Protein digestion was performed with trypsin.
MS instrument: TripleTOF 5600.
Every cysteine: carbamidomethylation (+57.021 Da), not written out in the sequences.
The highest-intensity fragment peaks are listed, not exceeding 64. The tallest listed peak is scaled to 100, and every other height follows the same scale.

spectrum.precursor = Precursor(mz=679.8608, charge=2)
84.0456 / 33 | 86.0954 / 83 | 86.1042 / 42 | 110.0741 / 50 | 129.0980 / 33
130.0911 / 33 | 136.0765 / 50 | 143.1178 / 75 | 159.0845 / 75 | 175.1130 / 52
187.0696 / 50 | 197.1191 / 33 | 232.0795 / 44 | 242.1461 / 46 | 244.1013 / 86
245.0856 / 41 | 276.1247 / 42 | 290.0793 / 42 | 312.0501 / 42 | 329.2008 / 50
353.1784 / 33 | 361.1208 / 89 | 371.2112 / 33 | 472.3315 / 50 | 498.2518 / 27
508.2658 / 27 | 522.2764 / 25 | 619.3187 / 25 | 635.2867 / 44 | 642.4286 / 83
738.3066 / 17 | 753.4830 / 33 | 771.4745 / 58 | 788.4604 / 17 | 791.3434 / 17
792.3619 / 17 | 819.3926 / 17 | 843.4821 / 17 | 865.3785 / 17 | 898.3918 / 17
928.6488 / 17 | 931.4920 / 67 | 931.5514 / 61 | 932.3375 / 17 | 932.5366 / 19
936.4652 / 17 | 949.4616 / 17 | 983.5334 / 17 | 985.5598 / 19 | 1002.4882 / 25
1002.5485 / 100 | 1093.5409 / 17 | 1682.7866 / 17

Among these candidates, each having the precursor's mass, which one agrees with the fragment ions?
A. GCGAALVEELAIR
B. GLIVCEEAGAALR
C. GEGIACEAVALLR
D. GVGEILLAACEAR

Answer: C

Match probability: 0.99
Peak labels:
immonium E-H2O	84.05
immonium L/I	86.10
b2	187.07
internal ACE	361.12
y4	472.33
y6	642.43
y7	771.47
y8	931.49
y9	1002.55